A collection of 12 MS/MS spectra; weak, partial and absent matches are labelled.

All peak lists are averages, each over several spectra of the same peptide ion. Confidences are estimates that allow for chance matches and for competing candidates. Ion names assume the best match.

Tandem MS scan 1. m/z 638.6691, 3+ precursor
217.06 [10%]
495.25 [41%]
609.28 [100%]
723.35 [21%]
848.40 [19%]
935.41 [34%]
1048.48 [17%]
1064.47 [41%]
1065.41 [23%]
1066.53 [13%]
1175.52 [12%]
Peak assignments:
m/z 848.40: y8+
m/z 935.41: y9+
m/z 1064.47: y10+
m/z 495.25: b4+
m/z 609.28: b5+
m/z 1175.52: y11-NH3+
m/z 1048.48: b9-H2O+
m/z 1065.41: y10+ isotope
Best match: RLPQNLQESVESLSADK
Certainty: 90%
PTMs: none; Formula: C80H136N24O30; Monoisotopic mass: 1912.9854 Da; Order not shown by the fragments: R1-Q4, L6-Q7, V10-K17

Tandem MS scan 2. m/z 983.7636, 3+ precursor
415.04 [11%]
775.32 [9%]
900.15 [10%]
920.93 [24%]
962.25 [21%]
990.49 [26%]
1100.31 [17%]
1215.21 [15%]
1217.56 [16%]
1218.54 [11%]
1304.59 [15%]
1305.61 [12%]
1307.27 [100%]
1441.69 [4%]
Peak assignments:
m/z 990.49: y10+
m/z 1217.56: y13+
m/z 1304.59: y14+
m/z 1441.69: y15+
m/z 1100.31: y23++
m/z 1307.27: y27++
m/z 415.04: b4-H2O+
m/z 1218.54: y13+ isotope
m/z 1305.61: y14+ isotope
Best match: STM[Oxidation]PSDDQGSN[Deamidated]VQSGHSGAVTDVEVGGASR
Certainty: 25%
Competing matches: STM[Oxidation]PSDDQGSNVQ[Deamidated]SGHSGAVTDVEVGGASR (prob. 20%); STM[Oxidation]PSDDQ[Deamidated]GSNVQSGHSGAVTDVEVGGASR (prob. 15%)

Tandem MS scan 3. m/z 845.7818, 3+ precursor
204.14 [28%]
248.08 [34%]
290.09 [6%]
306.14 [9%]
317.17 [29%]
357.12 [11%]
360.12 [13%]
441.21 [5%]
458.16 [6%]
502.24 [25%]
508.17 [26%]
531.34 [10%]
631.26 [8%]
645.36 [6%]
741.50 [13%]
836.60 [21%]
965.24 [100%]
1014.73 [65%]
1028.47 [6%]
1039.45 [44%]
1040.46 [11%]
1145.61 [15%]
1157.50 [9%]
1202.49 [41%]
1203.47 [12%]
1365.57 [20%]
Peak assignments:
m/z 204.14: y2+
m/z 317.17: y3+
m/z 531.34: y5+
m/z 836.60: y15++
m/z 965.24: y18++
m/z 1014.73: y19++
m/z 248.08: b2+
m/z 508.17: b4+
m/z 1157.50: b21-H2O++
Best match: SC[Carbamidomethyl]M[Oxidation]LVAADIYRPAAIDQLTILGK
Certainty: 90%
PTMs: carbamidomethylation on C2 and oxidation on M3; Formula: C111H187N29O34S2; Monoisotopic mass: 2534.3237 Da; Order not shown by the fragments: S1-C2, M3-L4, A6-D8, I9-L18, T19-I20, G22-K23

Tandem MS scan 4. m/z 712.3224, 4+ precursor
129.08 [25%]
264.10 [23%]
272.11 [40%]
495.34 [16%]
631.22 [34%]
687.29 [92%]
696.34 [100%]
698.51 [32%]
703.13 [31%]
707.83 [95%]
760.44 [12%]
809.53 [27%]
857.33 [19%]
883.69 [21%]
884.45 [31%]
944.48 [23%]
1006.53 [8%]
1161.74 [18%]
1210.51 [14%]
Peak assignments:
m/z 272.11: y2+
m/z 687.29: y6+
m/z 1210.51: y11+
m/z 631.22: y17+++
m/z 1161.74: y21++
m/z 884.45: b16++
m/z 1006.53: b19++
m/z 760.44: b14-H2O++
m/z 698.51: y19+++ or y13++
m/z 707.83: precursor-H2O++++
Best match: TSHPTTESN[Deamidated]QTQHSVMASSM[Oxidation]GTEKPR
Certainty: 35%
Competing matches: TSHPTTESNQTQ[Deamidated]HSVMASSM[Oxidation]GTEKPR (prob. 25%); TSHPTTESNQ[Deamidated]TQHSVMASSM[Oxidation]GTEKPR (prob. 20%); TSHPTTESNQ[Deamidated]TQHSVM[Oxidation]ASSMGTEKPR (prob. 10%)

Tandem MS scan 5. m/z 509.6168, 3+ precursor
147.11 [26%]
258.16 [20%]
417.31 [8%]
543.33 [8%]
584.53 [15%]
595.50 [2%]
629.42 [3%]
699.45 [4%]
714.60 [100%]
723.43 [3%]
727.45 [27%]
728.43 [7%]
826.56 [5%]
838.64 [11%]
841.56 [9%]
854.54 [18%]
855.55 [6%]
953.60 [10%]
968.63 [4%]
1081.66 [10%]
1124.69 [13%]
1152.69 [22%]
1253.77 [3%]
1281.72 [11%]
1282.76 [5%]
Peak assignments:
m/z 147.11: y1+
m/z 584.53: y10++
m/z 714.60: y12++
m/z 727.45: b6+
m/z 953.60: b8+
m/z 258.16: y2-H2O+
m/z 1281.72: y11-NH3+
m/z 595.50: b5-H2O+
m/z 699.45: a6+
m/z 1152.69: a10+
m/z 728.43: b6+ isotope
m/z 1282.76: y11-NH3+ isotope
Best match: VEMRPNLILNAEK
Certainty: 98%
PTMs: none; Formula: C66H115N19O20S; Monoisotopic mass: 1525.8286 Da; Order not shown by the fragments: E2-M3, R4-N6, L9-E12

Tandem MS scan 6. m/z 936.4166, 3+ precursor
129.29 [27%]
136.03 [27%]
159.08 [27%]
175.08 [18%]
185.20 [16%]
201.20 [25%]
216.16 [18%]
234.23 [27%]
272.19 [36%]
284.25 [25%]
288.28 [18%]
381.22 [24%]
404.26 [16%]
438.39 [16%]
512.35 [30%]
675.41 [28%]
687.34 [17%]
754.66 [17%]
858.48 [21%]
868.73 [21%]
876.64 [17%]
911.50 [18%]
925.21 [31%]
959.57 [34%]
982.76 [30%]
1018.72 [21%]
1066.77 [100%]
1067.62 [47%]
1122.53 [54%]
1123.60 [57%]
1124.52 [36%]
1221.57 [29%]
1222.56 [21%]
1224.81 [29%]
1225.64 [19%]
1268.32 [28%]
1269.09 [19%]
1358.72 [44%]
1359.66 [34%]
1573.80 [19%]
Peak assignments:
m/z 234.23: y2+
m/z 381.22: y3+
m/z 512.35: y4+
m/z 858.48: y8+
m/z 1122.53: y10+
m/z 1221.57: y11+
m/z 1358.72: y12+
m/z 868.73: y15++
m/z 982.76: y17++
m/z 1066.77: y19++
m/z 159.08: b2+
m/z 272.19: b3+
m/z 216.16: y2-H2O+
m/z 925.21: y16++ or b17++
m/z 959.57: y9+ or b10+
m/z 136.03: immonium Y
m/z 1222.56: y11+ isotope
m/z 1359.66: y12+ isotope
Best match: SAISSDN[Deamidated]PADLYDVHVYTSSGDMFSK
Certainty: 99%
PTMs: deamidation on N7; Formula: C121H179N29O46S; Monoisotopic mass: 2806.2280 Da; Order not shown by the fragments: S1-A2, S4-N7, P8-A9, D10-L11, Y12-V14, Y17-T18, S19-D22, S25-K26

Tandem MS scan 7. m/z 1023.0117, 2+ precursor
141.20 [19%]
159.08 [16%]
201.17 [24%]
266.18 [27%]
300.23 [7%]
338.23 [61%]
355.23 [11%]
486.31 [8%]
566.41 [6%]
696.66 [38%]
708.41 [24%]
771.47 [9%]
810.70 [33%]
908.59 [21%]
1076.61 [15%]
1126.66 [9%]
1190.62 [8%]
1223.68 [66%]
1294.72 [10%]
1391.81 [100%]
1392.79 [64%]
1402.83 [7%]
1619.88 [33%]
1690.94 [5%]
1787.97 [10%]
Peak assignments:
m/z 338.23: y2+
m/z 708.41: y6+
m/z 908.59: y8+
m/z 1126.66: y10+
m/z 1223.68: y11+
m/z 1294.72: y12+
m/z 1391.81: y13+
m/z 696.66: y13++
m/z 1619.88: y15+
m/z 810.70: y15++
m/z 1690.94: y16+
m/z 1787.97: y17+
m/z 159.08: b2+
m/z 355.23: b4+
m/z 141.20: b2-H2O+
m/z 1392.79: y13+ isotope
Best match: SAVPAPMPAPAFTVSPADYR
Certainty: 99%
PTMs: none; Formula: C93H141N23O27S; Monoisotopic mass: 2044.0088 Da; Order not shown by the fragments: S1-A2, P6-M7, A11-F12, T13-V14, S15-D18, Y19-R20

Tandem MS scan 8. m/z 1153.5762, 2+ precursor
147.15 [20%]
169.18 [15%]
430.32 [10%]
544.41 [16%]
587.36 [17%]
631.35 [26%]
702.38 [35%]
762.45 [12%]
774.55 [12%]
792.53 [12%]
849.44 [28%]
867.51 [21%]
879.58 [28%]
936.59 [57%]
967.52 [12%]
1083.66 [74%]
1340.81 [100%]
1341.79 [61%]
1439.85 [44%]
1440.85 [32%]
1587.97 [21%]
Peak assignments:
m/z 147.15: y1+
m/z 879.58: y8+
m/z 936.59: y9+
m/z 1083.66: y10+
m/z 1340.81: y13+
m/z 1439.85: y14+
m/z 867.51: b10+
m/z 631.35: b8-H2O+
m/z 702.38: b9-H2O+
m/z 849.44: b10-H2O+
m/z 1341.79: y13+ isotope
m/z 1440.85: y14+ isotope
Best match: SAGDFGGGAFVGSIFGYGQGLITK
Certainty: 90%
PTMs: none; Formula: C106H156N26O32; Monoisotopic mass: 2305.1379 Da; Order not shown by the fragments: S1-F10, G12-I14, Y17-T23

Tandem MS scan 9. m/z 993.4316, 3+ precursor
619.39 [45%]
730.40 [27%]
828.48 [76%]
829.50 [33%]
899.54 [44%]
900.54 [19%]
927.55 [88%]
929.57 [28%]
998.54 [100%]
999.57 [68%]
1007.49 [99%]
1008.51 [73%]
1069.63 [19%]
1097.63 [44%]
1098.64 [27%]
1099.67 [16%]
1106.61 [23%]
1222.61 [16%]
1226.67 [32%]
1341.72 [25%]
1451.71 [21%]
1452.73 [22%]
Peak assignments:
m/z 619.39: y7+
m/z 1007.49: y10+
m/z 1106.61: y11+
m/z 1451.71: y14+
m/z 828.48: b8+
m/z 927.55: b9+
m/z 998.54: b10+
m/z 1097.63: b11+
m/z 1226.67: b12+
m/z 1341.72: b13+
m/z 730.40: y8-H2O+
m/z 899.54: a9+
m/z 1069.63: a11+
m/z 829.50: b8+ isotope
m/z 999.57: b10+ isotope
m/z 1008.51: y10+ isotope
m/z 1098.64: b11+ isotope
m/z 1452.73: y14+ isotope
Best match: TSRPEDAAVAVEDGEDDDVC[Carbamidomethyl]VETDAAGGK
Certainty: 90%
PTMs: carbamidomethylation on C20; Formula: C118H188N34O54S; Monoisotopic mass: 2977.2731 Da; Order not shown by the fragments: T1-A8, G14-E15, C20-E22, T23-K29

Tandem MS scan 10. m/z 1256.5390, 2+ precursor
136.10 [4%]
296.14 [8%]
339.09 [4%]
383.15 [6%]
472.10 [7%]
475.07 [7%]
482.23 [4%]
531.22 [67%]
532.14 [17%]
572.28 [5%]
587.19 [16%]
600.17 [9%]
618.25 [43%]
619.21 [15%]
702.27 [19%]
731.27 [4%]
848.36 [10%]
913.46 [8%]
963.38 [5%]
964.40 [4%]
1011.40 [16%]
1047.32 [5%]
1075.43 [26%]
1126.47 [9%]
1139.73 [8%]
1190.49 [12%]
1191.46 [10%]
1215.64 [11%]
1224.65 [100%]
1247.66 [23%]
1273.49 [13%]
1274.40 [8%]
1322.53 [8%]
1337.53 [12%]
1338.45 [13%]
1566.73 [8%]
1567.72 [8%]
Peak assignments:
m/z 531.22: y5+
m/z 618.25: y6+
m/z 1075.43: y9+
m/z 1190.49: y10+
m/z 1337.53: y11+
m/z 1566.73: y13+
m/z 963.38: y16++
m/z 587.19: b5+
m/z 702.27: b6+
m/z 1047.32: b9+
m/z 1322.53: b11+
m/z 600.17: y6-H2O+
m/z 1011.40: y17-H2O++ or y17-NH3++
m/z 1247.66: precursor-H2O++
m/z 136.10: immonium Y
m/z 532.14: y5+ isotope
m/z 619.21: y6+ isotope
m/z 1191.46: y10+ isotope
m/z 1567.72: y13+ isotope
Best match: SEEQIDEDTKFDYFM[Oxidation]SPSEAK
Certainty: 90%
PTMs: oxidation on M15; Formula: C108H158N24O43S; Monoisotopic mass: 2511.0635 Da; Order not shown by the fragments: S1-I5, E7-D8, Y13-M15, P17-K21

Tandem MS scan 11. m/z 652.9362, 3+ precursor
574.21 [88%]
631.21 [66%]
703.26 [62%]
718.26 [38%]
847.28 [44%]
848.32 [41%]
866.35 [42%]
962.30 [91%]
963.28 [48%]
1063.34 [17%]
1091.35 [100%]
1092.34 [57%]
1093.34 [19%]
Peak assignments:
m/z 574.21: y5+
m/z 703.26: y6+
m/z 866.35: y7+
m/z 631.21: b5+
m/z 718.26: b6+
m/z 847.28: b7+
m/z 962.30: b8+
m/z 1091.35: b9+
m/z 1063.34: a9+
m/z 963.28: b8+ isotope
m/z 1092.34: b9+ isotope
Best match: TREEDSEDEYESPENK
Certainty: 90%
PTMs: none; Formula: C78H117N21O38; Monoisotopic mass: 1955.7868 Da; Order not shown by the fragments: T1-D5, S12-K16

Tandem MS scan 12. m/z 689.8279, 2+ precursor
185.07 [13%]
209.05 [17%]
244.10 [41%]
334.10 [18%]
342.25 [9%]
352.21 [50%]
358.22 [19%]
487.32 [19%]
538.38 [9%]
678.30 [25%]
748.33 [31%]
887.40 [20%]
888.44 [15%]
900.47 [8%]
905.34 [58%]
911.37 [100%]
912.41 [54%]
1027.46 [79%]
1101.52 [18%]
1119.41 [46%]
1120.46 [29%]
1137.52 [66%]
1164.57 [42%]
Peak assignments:
m/z 678.30: y6+
m/z 912.41: y8+
m/z 1027.46: y9+
m/z 1164.57: y10+
m/z 352.21: b3+
m/z 1119.41: b10+
m/z 358.22: y3-NH3+
m/z 334.10: b3-H2O+
m/z 342.25: b6-H2O++
m/z 1101.52: b10-H2O+
m/z 1120.46: b10+ isotope
Best match: TLHDSFSESDIK
Certainty: 90%
PTMs: none; Formula: C59H91N15O23; Monoisotopic mass: 1377.6412 Da; Order not shown by the fragments: T1-L2, S5-F6, S7-D10, I11-K12

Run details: Taxonomy: Zea mays. Note that fragmentation was by HCD. Fragment tolerance: 0.5 m/z.